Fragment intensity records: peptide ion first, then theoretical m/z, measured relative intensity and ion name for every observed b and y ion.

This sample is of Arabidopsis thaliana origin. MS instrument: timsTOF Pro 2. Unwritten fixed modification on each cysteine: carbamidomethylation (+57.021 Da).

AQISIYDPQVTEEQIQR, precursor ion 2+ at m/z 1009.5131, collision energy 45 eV
  <303.178, 58.6> [y2+]
  <313.187, 79.6> [b3+]
  <400.219, 52.5> [b4+]
  <513.303, 74.1> [b5+]
  <544.320, 62.4> [y4+]
  <676.366, 60.5> [b6+]
  <791.393, 100.0> [b7+]
  <802.405, 51.9> [y6+]
  <903.453, 47.5> [y7+]
  <1002.521, 43.8> [y8+]
  <1130.580, 54.3> [y9+]
  <1227.633, 67.9> [y10+]
  <1342.660, 25.9> [y11+]
  <1345.663, 52.5> [b12+]
  <1474.706, 46.9> [b13+]
  <1505.723, 6.2> [y12+]

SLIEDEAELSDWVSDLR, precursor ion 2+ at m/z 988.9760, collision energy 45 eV
  <403.230, 62.5> [y3+]
  <490.262, 50.8> [y4+]
  <558.277, 49.2> [b5+]
  <589.330, 42.5> [y5+]
  <687.320, 79.2> [b6+]
  <758.357, 86.7> [b7+]
  <775.410, 65.8> [y6+]
  <887.399, 66.7> [b8+]
  <890.437, 87.5> [y7+]
  <977.469, 36.7> [y8+]
  <1090.553, 49.2> [y9+]
  <1219.595, 45.0> [y10+]
  <1290.632, 59.2> [y11+]
  <1388.622, 63.3> [b12+]
  <1534.702, 25.8> [y13+]
  <1663.745, 100.0> [y14+]

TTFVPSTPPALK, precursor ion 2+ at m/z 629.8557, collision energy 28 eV
  <350.171, 43.8> [b3+]
  <449.239, 30.8> [b4+]
  <525.340, 63.7> [y5+]
  <713.419, 39.8> [y7+]
  <734.372, 44.3> [b7+]
  <810.472, 100.0> [y8+]
  <909.540, 37.8> [y9+]
  <1056.609, 18.4> [y10+]

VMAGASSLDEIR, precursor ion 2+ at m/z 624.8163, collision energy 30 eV
  <417.246, 69.9> [y3+]
  <532.273, 96.1> [y4+]
  <645.357, 8.7> [y5+]
  <717.360, 100.0> [b8+]
  <819.421, 40.8> [y7+]
  <890.458, 72.8> [y8+]
  <947.479, 87.4> [y9+]
  <1018.516, 79.6> [y10+]

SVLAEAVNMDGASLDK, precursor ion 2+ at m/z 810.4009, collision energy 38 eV
  <371.229, 100.0> [b4+]
  <500.271, 53.3> [b5+]
  <571.309, 40.9> [b6+]
  <705.341, 54.0> [y7+]
  <784.420, 54.0> [b8+]
  <836.382, 32.8> [y8+]
  <915.460, 62.1> [b9+]
  <950.425, 33.6> [y9+]
  <1049.493, 41.6> [y10+]
  <1120.530, 48.9> [y11+]
  <1245.578, 38.7> [b13+]
  <1249.573, 35.8> [y12+]

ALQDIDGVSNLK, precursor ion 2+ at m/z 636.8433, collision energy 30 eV
  <313.187, 73.0> [b3+]
  <428.214, 73.6> [b4+]
  <461.272, 65.0> [y4+]
  <541.298, 36.2> [b5+]
  <560.340, 69.3> [y5+]
  <617.362, 35.0> [y6+]
  <656.325, 65.6> [b6+]
  <713.346, 26.4> [b7+]
  <732.389, 100.0> [y7+]
  <845.473, 84.0> [y8+]
  <960.500, 85.3> [y9+]
  <1088.558, 65.6> [y10+]

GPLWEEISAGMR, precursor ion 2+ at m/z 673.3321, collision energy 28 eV
  <434.218, 36.5> [y4+]
  <454.245, 80.2> [b4+]
  <521.250, 61.1> [y5+]
  <583.287, 67.5> [b5+]
  <634.334, 73.0> [y6+]
  <712.330, 100.0> [b6+]
  <763.377, 92.0> [y7+]
  <892.419, 59.5> [y8+]
  <1078.499, 62.7> [y9+]

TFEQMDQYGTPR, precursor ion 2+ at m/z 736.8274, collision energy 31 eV
  <272.172, 63.2> [y2+]
  <378.166, 55.2> [b3+]
  <430.241, 100.0> [y4+]
  <506.225, 78.8> [b4+]
  <752.292, 38.5> [b6+]
  <836.390, 54.0> [y7+]
  <967.430, 24.7> [y8+]
  <1043.414, 5.2> [b8+]
  <1095.489, 37.9> [y9+]
  <1224.531, 29.3> [y10+]